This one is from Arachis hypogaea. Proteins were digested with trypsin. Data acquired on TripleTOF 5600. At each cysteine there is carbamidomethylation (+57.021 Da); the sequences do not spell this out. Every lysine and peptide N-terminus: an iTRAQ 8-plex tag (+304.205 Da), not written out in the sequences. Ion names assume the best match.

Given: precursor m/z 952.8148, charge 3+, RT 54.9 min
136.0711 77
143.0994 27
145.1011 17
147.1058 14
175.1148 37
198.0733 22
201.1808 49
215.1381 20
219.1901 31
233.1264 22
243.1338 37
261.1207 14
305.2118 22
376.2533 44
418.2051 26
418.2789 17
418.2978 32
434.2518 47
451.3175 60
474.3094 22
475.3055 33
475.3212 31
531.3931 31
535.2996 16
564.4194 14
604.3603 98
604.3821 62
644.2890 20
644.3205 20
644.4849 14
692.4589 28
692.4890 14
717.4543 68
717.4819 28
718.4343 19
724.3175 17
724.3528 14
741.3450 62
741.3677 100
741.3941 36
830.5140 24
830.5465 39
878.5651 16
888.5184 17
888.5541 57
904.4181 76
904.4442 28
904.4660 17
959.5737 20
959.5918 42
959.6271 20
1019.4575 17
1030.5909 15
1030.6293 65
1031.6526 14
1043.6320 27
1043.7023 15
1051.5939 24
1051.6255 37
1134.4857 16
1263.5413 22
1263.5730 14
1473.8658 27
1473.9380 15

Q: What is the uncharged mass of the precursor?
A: The expression (m/z − 1.00728) × 3 evaluates to 2855.423 Da.

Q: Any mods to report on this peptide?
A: No, none to report.

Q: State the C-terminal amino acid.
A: Arginine, i.e. R.

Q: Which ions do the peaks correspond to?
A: 418.2051 -> y3 +NER, 644.2890 -> y5 +PE, 741.3450 -> y6 +P, 904.4181 -> y7 +Y, 1019.4575 -> y8 +D, 1134.4857 -> y9 +D, 376.2533 -> b1 +A, 475.3212 -> b2 +V, 604.3603 -> b3 +E, 717.4543 -> b4 +I, 830.5140 -> b5 +L, 959.5737 -> b6 +E, 1030.5909 -> b7 +A, 724.3175 -> y6-NH3, 305.2118 -> intact tag

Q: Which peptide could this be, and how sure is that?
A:
1. AVEILEAYEGTLEDDYPPENER: 99%

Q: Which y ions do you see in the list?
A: y3, y5, y6, y7, y8 and y9.

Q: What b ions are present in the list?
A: b1, b2, b3, b4, b5, b6 and b7.

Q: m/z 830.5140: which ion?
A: Peak m/z 830.5140 -> b5: the first 5 residues (AVEIL), charge 1+.

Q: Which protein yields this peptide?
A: N-alpha-acetyltransferase (Ahy_B09g094773, A0A444XCT0), residues 164 to 185 (not unique: other genes encoding it, 1).